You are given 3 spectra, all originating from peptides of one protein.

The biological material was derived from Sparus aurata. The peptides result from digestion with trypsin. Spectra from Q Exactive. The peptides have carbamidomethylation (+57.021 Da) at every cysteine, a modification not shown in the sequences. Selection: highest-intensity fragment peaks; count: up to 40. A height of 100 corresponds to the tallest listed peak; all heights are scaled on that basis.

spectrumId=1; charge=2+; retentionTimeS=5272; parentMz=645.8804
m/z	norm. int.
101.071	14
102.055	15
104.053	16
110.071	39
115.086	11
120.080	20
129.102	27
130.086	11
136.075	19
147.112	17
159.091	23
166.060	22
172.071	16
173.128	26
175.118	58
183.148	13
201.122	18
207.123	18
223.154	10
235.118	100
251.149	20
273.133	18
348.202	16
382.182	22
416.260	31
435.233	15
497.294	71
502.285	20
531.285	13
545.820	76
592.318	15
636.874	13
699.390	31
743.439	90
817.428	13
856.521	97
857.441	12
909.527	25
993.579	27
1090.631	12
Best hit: LSPHLVLDQLR
Estimated confidence: 99%
Interpreted peaks:
y(1)	175.118
y(3)	416.260
y(4)	531.285
y(6)	743.439
y(7)	856.521
y(8)	993.579
y(8)(2+)	497.294
y(9)	1090.631
y(9)(2+)	545.820
b(2)	201.122
b(4)	435.233
b(9)(2+)	502.285
a(2)	173.128
p-H2O(2+)	636.874
internal-PH-CO	207.123
internal-HL-CO	223.154
internal-PH	235.118
internal-HL	251.149
internal-PHL	348.202
imm(Q)	101.071
imm(H)	110.071

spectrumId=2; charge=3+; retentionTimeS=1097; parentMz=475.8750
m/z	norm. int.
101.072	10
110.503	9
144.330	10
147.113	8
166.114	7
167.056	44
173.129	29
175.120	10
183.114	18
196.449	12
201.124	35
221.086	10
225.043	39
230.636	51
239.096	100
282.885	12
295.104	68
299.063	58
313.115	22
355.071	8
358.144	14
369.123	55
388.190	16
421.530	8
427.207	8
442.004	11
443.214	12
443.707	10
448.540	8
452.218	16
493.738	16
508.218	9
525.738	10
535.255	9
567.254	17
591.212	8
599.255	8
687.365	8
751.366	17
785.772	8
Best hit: EVM(+15.99)M(+15.99)QAEDERR
Estimated confidence: 99%
Interpreted peaks:
y(1)	175.120
y(2)(2+)	166.114
y(3)(2+)	230.636
y(6)(2+)	388.190
y(7)(2+)	452.218
y(8)(2+)	525.738
y(9)(2+)	599.255
y(7)-H2O(2+)	443.214
y(7)-NH3(2+)	443.707
y(8)-CH4SO(2+)	493.738
y(9)-CH4SO(2+)	567.254
b(3)-H2O	358.144
a(2)	201.124
imm(Q)	101.072

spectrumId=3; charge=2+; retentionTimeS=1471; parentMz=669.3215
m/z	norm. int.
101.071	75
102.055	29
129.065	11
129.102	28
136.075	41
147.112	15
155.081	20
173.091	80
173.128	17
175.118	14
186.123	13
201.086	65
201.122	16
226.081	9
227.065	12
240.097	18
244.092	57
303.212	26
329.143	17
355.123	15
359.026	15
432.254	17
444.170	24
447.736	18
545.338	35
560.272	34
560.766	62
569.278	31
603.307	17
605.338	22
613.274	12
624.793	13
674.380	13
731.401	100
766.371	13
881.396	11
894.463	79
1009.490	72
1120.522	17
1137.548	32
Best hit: AEQDYGELERK
Estimated confidence: 99%
Interpreted peaks:
y(1)	147.112
y(2)	303.212
y(3)	432.254
y(4)	545.338
y(5)	674.380
y(6)	731.401
y(7)	894.463
y(7)(2+)	447.736
y(8)	1009.490
y(9)	1137.548
y(9)(2+)	569.278
b(2)	201.086
b(3)	329.143
b(4)	444.170
y(1)-H2O	129.102
y(9)-NH3	1120.522
y(9)-H2O(2+)	560.272
y(9)-NH3(2+)	560.766
y(10)-H2O(2+)	624.793
a(2)	173.091
internal-QD	244.092
imm(Q)	101.071
imm(E)	102.055
imm(Y)	136.075

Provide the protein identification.
Myosin-10-like (myh14, A0A671X9Y8).